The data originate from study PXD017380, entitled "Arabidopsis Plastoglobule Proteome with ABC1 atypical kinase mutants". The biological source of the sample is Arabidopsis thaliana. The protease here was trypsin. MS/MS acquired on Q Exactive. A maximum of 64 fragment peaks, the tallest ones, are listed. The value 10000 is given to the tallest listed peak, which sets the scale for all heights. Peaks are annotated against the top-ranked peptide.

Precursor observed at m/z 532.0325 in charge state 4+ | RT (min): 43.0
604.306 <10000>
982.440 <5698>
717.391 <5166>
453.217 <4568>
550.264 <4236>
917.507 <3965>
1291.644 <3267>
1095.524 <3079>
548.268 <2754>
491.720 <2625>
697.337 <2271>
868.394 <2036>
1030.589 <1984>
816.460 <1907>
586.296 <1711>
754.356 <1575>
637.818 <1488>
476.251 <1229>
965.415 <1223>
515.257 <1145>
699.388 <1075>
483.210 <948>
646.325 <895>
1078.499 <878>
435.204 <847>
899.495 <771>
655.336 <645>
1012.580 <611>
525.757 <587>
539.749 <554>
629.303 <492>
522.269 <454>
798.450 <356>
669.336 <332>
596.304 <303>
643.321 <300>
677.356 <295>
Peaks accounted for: 435.20 [b4-H2O]; 453.22 [b4]; 476.25 [y4]; 483.21 [b9-NH3++]; 491.72 [b9++]; 515.26 [y5-H2O]; 522.27 [a5]; 539.75 [b10-NH3++]; 548.27 [b10++]; 550.26 [b5]; 586.30 [y6-H2O]; 596.30 [b11-NH3++]; 604.31 [y6]; 643.32 [internal PFGNNL]; 646.33 [b12-H2O++]; 655.34 [b12++]; 669.34 [a6]; 697.34 [b6]; 699.39 [y7-H2O]; 717.39 [y7]; 754.36 [b7]; 798.45 [y8-H2O]; 816.46 [y8]; 868.39 [b8]; 899.50 [y9-H2O]; 917.51 [y9]; 965.42 [b9-NH3]; 982.44 [b9]; 1012.58 [y10-H2O]; 1030.59 [y10]; 1078.50 [b10-NH3]; 1095.52 [b10]; 1291.64 [b12-H2O]
Best candidate: HLSDPFGNNLLTVIAGTAER, 99%
Elemental formula: C93H149N27O30
Theoretical neutral mass: 2124.0964 Da
Error: +2.1 ppm
Matched intensity: 96%
Backbone bonds with an ion: 12 of 19
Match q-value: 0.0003